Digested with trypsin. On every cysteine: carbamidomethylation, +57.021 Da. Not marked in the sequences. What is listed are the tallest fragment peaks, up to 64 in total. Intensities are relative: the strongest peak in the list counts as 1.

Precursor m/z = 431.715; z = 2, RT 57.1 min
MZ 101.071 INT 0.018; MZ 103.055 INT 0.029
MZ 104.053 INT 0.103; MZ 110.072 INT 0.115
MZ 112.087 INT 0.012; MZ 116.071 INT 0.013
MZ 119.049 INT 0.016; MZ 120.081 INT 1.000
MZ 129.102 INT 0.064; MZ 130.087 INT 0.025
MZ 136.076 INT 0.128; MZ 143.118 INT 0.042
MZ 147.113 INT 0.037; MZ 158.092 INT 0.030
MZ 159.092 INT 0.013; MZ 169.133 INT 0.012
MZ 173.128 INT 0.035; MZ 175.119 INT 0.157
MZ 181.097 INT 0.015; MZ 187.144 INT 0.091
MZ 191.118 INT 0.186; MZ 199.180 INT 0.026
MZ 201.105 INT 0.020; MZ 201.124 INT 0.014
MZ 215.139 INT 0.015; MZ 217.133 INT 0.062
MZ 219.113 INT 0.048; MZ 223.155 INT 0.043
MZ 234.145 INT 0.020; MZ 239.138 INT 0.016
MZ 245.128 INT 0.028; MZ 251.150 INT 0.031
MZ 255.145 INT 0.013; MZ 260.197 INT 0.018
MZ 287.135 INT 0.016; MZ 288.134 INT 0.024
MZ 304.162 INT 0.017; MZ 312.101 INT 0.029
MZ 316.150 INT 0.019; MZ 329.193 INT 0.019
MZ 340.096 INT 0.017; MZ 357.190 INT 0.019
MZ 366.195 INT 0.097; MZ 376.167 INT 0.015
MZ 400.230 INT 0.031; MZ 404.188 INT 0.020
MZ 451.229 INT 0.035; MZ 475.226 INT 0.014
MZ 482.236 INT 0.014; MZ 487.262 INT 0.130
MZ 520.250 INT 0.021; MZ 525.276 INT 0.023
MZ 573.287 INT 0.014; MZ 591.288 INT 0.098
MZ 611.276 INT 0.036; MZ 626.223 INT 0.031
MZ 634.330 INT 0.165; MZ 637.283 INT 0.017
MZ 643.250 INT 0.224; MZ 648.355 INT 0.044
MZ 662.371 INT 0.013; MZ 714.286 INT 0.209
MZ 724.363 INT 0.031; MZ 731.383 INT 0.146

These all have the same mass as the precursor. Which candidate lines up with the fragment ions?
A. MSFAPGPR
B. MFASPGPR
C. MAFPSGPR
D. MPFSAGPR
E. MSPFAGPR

Option D: MPFSAGPR. Tally of matched b and y ions: 4 for A, 4 for B, 4 for C, 8 for D and 5 for E.

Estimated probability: 99%
Fragment matches:
120.081 → Imm-F
634.330 → y6
175.119 → y1
731.383 → y7
487.262 → y5
104.053 → Imm-M
366.195 → y7²⁺
217.133 → int PF-CO
400.230 → y4
158.092 → y1-NH3
245.128 → int PF
201.105 → a2
357.190 → y7-H2O²⁺
329.193 → y3
376.167 → b3
255.145 → y2-NH3
112.087 → Imm-R-NH3